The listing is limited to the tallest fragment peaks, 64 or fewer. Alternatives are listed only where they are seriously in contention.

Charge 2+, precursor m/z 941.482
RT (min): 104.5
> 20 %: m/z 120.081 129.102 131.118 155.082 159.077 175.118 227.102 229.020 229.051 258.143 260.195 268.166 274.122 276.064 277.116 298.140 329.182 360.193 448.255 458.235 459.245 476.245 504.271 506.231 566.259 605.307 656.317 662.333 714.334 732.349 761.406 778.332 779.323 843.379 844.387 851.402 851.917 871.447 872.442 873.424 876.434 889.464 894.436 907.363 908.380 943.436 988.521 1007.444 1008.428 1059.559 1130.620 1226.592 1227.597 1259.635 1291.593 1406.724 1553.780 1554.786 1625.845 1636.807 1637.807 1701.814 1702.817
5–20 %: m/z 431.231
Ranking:
- TGVAFFEAAVQVGTEDLK (confidence 0.99)
Modifications: none; Molecular formula: C85H132N20O28; Intensity explained: 50%; Taxon: Homo sapiens; Measured neutral mass: 1880.949 Da; Order not fixed by the main ion series: T1-G2, E15-D16, L17-K18
Ions assigned:
| m/z | ion |
|---|---|
| 260.195 | y(2) |
| 504.271 | y(4) |
| 605.307 | y(5) |
| 662.333 | y(6) |
| 761.406 | y(7) |
| 889.464 | y(8) |
| 988.521 | y(9) |
| 1059.559 | y(10) |
| 1130.620 | y(11) |
| 1259.635 | y(12) |
| 1406.724 | y(13) |
| 1553.780 | y(14) |
| 159.077 | b(2) |
| 258.143 | b(3) |
| 329.182 | b(4) |
| 476.245 | b(5) |
| 894.436 | b(9) |
| 129.102 | y(1)-H2O |
| 871.447 | y(8)-H2O |
| 872.442 | y(8)-NH3 |
| 458.235 | b(5)-H2O |
| 876.434 | b(9)-H2O |
| 448.255 | a(5) |
| 277.116 | int(FE) |
| 120.081 | imm(F) |
| 1554.786 | y(14) iso1 |

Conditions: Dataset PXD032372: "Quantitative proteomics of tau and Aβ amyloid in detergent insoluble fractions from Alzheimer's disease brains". This one is from Homo sapiens. Sample details: material: frontal cortex; clinical group: Alzheimer's disease. Proteins were cut into peptides with trypsin. MS2 spectra: HCD, acquired on Orbitrap Eclipse.